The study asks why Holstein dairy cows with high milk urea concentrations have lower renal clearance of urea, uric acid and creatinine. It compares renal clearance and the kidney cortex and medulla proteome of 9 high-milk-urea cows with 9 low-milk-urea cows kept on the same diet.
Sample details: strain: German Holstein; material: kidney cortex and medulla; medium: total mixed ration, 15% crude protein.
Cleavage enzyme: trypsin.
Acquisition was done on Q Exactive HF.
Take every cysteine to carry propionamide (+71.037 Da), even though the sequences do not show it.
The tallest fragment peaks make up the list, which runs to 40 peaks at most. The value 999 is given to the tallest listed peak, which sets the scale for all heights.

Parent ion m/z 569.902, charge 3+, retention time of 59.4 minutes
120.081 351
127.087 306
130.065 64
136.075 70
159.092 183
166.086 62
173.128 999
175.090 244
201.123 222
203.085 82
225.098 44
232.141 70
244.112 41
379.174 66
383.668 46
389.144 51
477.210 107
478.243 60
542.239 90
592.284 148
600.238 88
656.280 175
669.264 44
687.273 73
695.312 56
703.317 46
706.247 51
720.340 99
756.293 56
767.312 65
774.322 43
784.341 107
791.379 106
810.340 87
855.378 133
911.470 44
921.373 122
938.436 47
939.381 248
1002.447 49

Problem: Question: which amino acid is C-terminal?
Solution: It is arginine (R).

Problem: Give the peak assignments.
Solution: immonium F 120.081, immonium Y 136.075, immonium W 159.092, a2+ 175.090, b2+ 203.085, y2+ 232.141, y3+ 379.174, internal-SDW 389.144, internal-AQNY 477.210, y4-CH4SO+ 478.243, y4+ 542.239, y5-CH4SO+ 592.284, y5+ 656.280, b6+ 706.247, y6-CH4SO+ 720.340, y6-NH3+ 767.312, y6+ 784.341, y7-CH4SO+ 791.379, y7+ 855.378, y8+ 1002.447

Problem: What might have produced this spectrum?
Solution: {"AMDSDWFAQNYM[Oxidation]GR": "99%"}